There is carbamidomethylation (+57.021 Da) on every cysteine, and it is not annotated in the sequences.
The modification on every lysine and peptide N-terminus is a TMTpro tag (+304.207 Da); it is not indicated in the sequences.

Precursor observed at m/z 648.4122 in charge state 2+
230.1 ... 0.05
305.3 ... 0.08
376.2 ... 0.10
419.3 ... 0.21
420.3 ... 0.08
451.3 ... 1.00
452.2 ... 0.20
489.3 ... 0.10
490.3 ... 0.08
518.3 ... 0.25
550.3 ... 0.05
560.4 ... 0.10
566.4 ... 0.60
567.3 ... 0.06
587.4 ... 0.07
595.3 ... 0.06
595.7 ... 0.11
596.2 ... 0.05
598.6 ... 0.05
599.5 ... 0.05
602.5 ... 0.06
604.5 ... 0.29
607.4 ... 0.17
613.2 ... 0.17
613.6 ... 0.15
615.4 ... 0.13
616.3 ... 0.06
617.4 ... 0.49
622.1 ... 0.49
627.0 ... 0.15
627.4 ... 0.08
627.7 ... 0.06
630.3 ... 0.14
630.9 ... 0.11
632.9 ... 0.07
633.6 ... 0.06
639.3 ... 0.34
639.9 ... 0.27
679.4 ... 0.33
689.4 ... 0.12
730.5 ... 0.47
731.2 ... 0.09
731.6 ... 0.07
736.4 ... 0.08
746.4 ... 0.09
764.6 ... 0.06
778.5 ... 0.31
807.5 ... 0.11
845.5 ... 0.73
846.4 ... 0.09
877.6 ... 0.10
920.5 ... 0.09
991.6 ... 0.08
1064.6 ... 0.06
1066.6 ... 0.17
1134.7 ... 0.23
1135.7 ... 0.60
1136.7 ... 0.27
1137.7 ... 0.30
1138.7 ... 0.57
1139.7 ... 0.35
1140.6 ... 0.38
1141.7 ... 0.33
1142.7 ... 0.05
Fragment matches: b1 (376.2) | y1 (451.3) | y1 M+1 (452.2) | b2 (489.3) | y2 (550.3) | b3 (560.4) | y3 (607.4) | prec-18^2+ (639.3) | b4 (689.4) | y4 (736.4) | b5 (746.4) | y5 (807.5) | b6 (845.5) | b6 M+1 (846.4) | y6 (920.5)
Matches:
- ALAEGVK	99%
Elemental formula: C46[13C]14H104N10[15N]4O16 | Calculated monoisotopic mass: 1294.8106 Da | Matched intensity: 27% | Cleavages seen: 6 of 6 | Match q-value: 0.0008 | Precursor neutral mass: 1294.810 Da | Order not fixed by the main ion series: none

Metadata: The sample material stems from Streptomyces formicae. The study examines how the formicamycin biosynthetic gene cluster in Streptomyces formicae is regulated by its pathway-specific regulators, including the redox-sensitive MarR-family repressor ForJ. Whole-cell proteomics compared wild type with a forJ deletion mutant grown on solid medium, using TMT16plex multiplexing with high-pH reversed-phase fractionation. Sample details: material: whole-cell biomass; medium: SFM agar; time: 5 days growth. Enzyme: trypsin. Instrument: Orbitrap Eclipse, CID. Fragment m/z values are accurate only to about 0.5.